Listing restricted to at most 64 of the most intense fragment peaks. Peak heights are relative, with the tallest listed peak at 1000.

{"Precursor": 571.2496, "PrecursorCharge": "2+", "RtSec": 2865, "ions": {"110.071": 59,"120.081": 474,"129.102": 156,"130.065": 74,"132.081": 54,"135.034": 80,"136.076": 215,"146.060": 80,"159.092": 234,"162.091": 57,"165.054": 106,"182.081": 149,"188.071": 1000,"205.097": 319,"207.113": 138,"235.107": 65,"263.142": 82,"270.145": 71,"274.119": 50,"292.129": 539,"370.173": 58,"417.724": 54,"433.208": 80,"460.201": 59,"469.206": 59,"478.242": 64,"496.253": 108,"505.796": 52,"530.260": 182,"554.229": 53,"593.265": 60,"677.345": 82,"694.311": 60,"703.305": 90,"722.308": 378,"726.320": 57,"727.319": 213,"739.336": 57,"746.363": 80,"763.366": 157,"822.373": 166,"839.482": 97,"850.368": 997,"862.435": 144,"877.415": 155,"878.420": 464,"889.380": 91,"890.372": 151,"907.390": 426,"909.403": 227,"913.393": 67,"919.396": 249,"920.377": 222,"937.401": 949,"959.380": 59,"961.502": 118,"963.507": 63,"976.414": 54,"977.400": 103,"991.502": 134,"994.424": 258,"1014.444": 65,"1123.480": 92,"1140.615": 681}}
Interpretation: FSSRDEQSW, probability 99%
Molecular formula: C49H68N14O18
Calculated mass: 1140.4836 Da
Precursor error: +0.9 ppm
Intensity explained: 53%
Backbone bonds with an ion: 7 of 8
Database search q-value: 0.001
Protein match: Activin receptor type-1-like (ACVRL1, P37023)
Position in protein: 231-239
Neutral mass: 1140.485 Da
Order not shown by the fragments: S3-R4
Assigned peaks:
120.08	immonium F
159.09	immonium W
205.10	y1
207.11	a2
235.11	b2
274.12	y2-H2O
292.13	y2
460.20	b8-H2O²⁺
469.21	b8²⁺
478.24	b4
593.27	b5
694.31	a6
722.31	b6
822.37	a7
850.37	b7
889.38	y7-H2O
890.37	y7-NH3
907.39	y7
909.40	a8
919.40	b8-H2O
920.38	b8-NH3
937.40	b8
976.41	y8-H2O
977.40	y8-NH3
994.42	y8

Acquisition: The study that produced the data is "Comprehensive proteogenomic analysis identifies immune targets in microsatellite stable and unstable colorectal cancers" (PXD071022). The analysed material came from Homo sapiens. Conditions of this sample: material: primary tumor tissue (colon); clinical group: colorectal adenocarcinoma; extract: HLA class I peptides (W6/32 immunoprecipitation). Data were acquired on peptides that had not been treated with a protease. Analysis was carried out on Orbitrap Ascend.